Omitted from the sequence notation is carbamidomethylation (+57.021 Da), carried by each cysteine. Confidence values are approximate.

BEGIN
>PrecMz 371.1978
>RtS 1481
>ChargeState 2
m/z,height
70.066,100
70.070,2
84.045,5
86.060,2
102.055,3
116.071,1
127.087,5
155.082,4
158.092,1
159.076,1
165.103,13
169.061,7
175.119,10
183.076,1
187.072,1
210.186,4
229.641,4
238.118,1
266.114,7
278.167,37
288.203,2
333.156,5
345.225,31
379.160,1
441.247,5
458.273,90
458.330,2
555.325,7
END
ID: EGPP[+15.9949]GLR
Posterior probability: 90%
Precursor error: -0.9 ppm; Matched intensity: 91%; Backbone bonds with an ion: 5 of 6; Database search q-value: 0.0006; Protein match: Collagen alpha-2(V) chain (Col5a2, Q3U962); Position in protein: 936-942; Organism: Mus musculus; Residues the ladder does not order: E1-G2
Fragment assignments: [(70.066, "immonium P"), (84.045, "immonium E-H2O"), (102.055, "a1"), (127.087, "internal GP-CO"), (155.082, "internal GP"), (158.092, "y1-NH3"), (159.076, "a2"), (169.061, "b2-H2O"), (175.119, "y1"), (187.072, "b2"), (229.641, "y4++"), (266.114, "b3-H2O"), (278.167, "y5++"), (288.203, "y2"), (345.225, "y3"), (379.160, "b4-H2O"), (441.247, "y4-NH3"), (458.273, "y4"), (555.325, "y5")]

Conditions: Sample origin: Mus musculus. Sample conditions: strain: C57BL/6J; genotype: wild type; material: peritoneum; site: original labeled patch; treatment: surface matrix labeling with NHS-biotin and distant injury; time: 24 hours post injury; extract: streptavidin pulldown of biotin-labeled matrix. Cleaved with trypsin. The instrument was Q Exactive HF, and the fragmentation method was HCD.